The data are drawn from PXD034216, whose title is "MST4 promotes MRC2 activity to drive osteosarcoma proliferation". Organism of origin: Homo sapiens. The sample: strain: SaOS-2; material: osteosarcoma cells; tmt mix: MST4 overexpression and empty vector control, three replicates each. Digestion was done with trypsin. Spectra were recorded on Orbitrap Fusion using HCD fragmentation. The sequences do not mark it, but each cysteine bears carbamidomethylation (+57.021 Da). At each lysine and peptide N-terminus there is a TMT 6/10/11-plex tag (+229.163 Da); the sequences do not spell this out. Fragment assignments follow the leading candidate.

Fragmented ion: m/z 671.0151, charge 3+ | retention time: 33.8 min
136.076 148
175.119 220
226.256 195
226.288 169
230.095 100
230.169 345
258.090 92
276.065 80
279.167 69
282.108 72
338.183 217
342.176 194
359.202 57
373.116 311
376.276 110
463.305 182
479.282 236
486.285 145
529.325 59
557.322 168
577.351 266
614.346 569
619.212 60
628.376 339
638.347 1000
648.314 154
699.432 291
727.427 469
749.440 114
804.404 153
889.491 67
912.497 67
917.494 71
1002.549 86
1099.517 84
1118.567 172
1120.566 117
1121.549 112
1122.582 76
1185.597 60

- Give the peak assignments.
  {"Imm-Y": 136.076, "whole tag": 230.169, "int. PCD": 373.116, "y1": 376.276, "y2": 463.305, "b3": 486.285, "a4": 529.325, "b4": 557.322, "y3": 577.351, "b5": 614.346, "a6": 699.432, "b6": 727.427, "y5": 749.440, "y6": 912.497}

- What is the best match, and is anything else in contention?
    AGQAGLPCDYTANSK | near certain

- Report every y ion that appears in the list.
  y1, y2, y3, y5 and y6.